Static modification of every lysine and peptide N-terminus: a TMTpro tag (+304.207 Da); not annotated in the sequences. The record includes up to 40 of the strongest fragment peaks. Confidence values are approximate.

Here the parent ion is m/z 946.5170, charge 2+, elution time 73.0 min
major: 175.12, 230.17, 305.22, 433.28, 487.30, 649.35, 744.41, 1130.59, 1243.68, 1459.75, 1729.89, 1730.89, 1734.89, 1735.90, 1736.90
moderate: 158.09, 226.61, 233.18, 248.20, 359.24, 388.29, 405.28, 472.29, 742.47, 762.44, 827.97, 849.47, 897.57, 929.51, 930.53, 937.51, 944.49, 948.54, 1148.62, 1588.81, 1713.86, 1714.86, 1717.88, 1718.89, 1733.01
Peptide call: QSELSVAEQEQALR
Reliability: confident
Molecular formula: C73[13C]7H135N21[15N]2O29 | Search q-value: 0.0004 | Observed mass: 1891.019 Da | Stretches of unproven order: S2-E3, A7-E8, Q9-E10, A12-L13
Peak assignments: 175.12 [y_1], 1459.75 [y_13], 649.35 [b_3], 487.30 [y_4], 1130.59 [y_10], 433.28 [b_1], 305.22 [intact tag], 1243.68 [y_11], 744.41 [y_6], 849.47 [b_5], 762.44 [b_4], 948.54 [b_6], 944.49 [y_8], 405.28 [a_1], 359.24 [y_3], 1148.62 [b_8], 158.09 [y_1-NH3], 930.53 [b_6-H2O], 937.51 [p-H2O^2+]

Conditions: The sample was taken from Mus musculus. For digestion, trypsin was used. Setup: Orbitrap Exploris 480, HCD.